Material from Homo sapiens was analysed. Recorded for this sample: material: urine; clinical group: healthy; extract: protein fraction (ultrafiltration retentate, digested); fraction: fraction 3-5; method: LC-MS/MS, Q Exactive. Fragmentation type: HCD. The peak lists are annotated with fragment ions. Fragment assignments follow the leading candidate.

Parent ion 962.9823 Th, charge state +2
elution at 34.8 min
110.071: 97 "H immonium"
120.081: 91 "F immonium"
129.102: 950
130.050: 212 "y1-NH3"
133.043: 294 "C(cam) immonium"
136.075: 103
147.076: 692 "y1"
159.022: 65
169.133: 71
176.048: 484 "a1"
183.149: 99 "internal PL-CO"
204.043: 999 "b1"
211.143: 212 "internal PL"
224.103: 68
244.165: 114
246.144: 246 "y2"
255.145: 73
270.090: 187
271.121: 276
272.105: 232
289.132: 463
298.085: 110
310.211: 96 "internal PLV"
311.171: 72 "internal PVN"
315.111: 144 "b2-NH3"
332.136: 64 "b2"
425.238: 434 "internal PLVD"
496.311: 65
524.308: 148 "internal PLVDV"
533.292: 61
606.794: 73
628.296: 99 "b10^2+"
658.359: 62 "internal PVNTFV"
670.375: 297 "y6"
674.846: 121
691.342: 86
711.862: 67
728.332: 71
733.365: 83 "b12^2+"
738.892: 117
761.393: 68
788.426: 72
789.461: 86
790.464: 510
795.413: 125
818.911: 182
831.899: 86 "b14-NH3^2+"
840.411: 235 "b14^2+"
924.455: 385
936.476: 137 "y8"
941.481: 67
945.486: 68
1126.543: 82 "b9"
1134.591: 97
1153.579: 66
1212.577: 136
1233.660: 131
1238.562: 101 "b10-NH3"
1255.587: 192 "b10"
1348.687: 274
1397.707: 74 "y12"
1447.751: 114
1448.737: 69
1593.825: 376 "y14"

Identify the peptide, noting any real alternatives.
[+43.0058]-C[+57.0215]KPVNTFVHEPLVDVQ
How sure: high
Runners-up: none

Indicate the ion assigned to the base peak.
The ion b1 accounts for m/z 204.043: the first residue (C), charge 1+.

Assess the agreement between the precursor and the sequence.
Computed m/z 962.9829, giving -0.6 ppm error.

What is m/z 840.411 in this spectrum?
Ion: b14^2+. m/z: 840.411. Corresponds to the first 14 residues (CKPVNTFVHEPLVD), charge 2+.